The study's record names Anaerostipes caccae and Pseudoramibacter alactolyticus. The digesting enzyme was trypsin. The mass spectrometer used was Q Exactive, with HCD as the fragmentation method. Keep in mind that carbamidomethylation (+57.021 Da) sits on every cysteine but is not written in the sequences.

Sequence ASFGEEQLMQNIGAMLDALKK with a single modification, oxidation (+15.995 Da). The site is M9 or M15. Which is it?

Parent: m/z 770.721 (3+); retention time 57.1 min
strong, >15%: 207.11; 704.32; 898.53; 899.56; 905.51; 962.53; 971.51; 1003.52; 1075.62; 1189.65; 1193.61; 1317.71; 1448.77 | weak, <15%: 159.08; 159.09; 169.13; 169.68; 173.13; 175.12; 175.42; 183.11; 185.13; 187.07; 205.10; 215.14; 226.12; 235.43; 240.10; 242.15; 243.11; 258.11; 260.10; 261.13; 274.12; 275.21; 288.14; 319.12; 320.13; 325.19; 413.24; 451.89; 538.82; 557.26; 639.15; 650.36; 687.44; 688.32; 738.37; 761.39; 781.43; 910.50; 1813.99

Modification at M15 explains y9 at 962.53, y10 at 1075.62 and y11 at 1189.65; modification at M9 does not. Position of the modification: M15. Written out: ASFGEEQLMQNIGAM(+15.99)LDALKK.

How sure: very strong
Peak labels: 159.08: b2 | 242.15: internal-IGA | 275.21: y2 | 288.14: b3-H2O | 413.24: internal-LDAL | 650.36: y12-H2O++ | 687.44: y6 | 781.43: y14++ | 905.51: y8 | 962.53: y9 | 1075.62: y10 | 1189.65: y11 | 1317.71: y12 | 1448.77: y13